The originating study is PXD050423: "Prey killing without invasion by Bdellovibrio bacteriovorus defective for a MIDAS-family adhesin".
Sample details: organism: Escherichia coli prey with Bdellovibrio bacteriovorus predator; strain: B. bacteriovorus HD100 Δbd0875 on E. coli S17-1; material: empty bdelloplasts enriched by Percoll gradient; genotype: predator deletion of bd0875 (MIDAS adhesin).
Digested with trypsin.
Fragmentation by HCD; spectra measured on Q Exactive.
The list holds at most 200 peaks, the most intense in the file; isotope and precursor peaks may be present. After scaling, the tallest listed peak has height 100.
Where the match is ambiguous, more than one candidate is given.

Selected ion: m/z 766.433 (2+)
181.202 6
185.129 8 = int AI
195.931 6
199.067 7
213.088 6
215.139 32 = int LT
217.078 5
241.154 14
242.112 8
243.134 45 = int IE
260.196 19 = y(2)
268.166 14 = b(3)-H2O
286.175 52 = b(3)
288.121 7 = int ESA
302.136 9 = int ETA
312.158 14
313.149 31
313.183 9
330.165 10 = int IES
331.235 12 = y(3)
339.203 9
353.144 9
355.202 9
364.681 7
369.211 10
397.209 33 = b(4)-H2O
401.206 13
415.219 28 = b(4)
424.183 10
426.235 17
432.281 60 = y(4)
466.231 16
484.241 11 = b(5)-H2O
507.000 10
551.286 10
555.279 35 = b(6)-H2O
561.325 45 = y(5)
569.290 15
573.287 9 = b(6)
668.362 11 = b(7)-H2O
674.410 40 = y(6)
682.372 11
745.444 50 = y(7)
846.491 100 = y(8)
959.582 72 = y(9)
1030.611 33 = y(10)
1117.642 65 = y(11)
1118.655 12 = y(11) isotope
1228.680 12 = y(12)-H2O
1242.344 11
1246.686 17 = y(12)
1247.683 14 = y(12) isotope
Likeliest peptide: TAIESALTALETALK
Certainty: almost certain
Could also be: none
Modified residues: none | Molecular formula: C67H118N16O24 | Calculated monoisotopic mass: 1530.8505 Da | Cleavages seen: 11 of 14 | Order not fixed by the main ion series: T1-I3, L14-K15